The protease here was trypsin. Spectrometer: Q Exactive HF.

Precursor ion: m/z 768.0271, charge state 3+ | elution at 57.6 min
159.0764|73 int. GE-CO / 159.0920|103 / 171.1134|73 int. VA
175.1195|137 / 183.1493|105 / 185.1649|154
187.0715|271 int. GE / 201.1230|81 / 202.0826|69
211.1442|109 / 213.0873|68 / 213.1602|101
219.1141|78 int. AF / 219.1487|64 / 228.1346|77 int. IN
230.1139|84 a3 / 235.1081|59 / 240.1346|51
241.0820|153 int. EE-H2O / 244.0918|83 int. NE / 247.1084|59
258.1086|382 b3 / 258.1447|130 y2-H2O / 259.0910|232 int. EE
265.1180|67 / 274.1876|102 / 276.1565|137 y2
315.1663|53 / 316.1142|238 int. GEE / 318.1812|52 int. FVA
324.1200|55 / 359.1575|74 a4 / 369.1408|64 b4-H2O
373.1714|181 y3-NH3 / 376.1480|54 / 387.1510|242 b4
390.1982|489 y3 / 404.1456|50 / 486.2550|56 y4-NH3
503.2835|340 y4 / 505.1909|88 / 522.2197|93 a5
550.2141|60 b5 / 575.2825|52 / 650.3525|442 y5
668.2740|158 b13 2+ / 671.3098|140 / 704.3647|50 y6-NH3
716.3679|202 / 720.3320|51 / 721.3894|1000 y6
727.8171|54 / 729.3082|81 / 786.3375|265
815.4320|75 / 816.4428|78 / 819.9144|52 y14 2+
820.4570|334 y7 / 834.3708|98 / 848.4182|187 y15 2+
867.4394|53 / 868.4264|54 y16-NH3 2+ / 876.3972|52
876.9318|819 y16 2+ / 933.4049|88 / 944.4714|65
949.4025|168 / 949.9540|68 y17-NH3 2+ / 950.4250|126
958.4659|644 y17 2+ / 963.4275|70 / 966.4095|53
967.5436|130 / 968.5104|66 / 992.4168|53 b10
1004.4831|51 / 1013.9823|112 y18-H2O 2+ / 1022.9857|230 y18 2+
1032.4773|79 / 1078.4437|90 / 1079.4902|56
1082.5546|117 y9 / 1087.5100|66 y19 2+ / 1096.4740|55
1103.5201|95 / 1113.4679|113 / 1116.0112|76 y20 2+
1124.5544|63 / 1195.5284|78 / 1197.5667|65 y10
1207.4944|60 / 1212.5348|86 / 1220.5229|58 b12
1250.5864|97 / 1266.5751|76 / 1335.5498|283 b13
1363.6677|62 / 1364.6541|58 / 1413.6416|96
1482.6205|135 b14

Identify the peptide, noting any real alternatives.
1. AGEEYGGGRDLDDFVAFINEK (almost certain, 99%)

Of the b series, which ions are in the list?
b3, b4, b5, b10, b12, b13 and b14.

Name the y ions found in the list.
y2, y3, y4, y5, y6, y7, y9, y10, y14, y15, y16, y17, y18, y19 and y20.

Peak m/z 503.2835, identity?
What appears at m/z 503.2835 is y4, namely the last 4 residues (INEK), charge 1+.